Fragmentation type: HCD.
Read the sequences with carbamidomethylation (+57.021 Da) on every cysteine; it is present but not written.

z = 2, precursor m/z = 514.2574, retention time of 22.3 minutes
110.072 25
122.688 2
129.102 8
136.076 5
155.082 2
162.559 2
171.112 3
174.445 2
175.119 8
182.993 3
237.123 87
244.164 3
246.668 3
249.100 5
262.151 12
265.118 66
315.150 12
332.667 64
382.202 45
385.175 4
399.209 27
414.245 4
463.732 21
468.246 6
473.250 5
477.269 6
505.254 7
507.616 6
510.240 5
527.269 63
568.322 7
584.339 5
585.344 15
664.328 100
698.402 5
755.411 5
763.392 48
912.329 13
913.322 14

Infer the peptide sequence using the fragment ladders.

Precursor neutral mass is 1026.500 Da (m/z 514.2574, charge state 2+).

Beginning at water plus a proton (19.018), read the y ions from the C-terminus:
y1 175.119: +156.101 = R
y2 262.151: +87.032 = S
y3 399.209: +137.058 = H
y4 527.269: +128.060 = Q
y5 664.328: +137.059 = H
y6 763.392: +99.064 = V
MH+ - last y ion: 264.12 = possibly T + Y (order not shown)

Together the steps give <gap 264.12>VHQHSR, with each open stretch written as its mass.

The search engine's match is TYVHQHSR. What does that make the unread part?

- TY: calculated 264.111, observed 264.12
The whole peptide comes to 1026.500 Da, against 1026.500 measured.

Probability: 0.99
Labelled peaks:
| m/z | ion |
|---|---|
| 110.072 | Imm-H |
| 136.076 | Imm-Y |
| 175.119 | y1 |
| 237.123 | a2 |
| 262.151 | y2 |
| 265.118 | b2 |
| 332.667 | y5++ |
| 382.202 | y6++ |
| 399.209 | y3 |
| 463.732 | y7++ |
| 505.254 | precursor-H2O++ |
| 510.240 | y4-NH3 |
| 527.269 | y4 |
| 664.328 | y5 |
| 763.392 | y6 |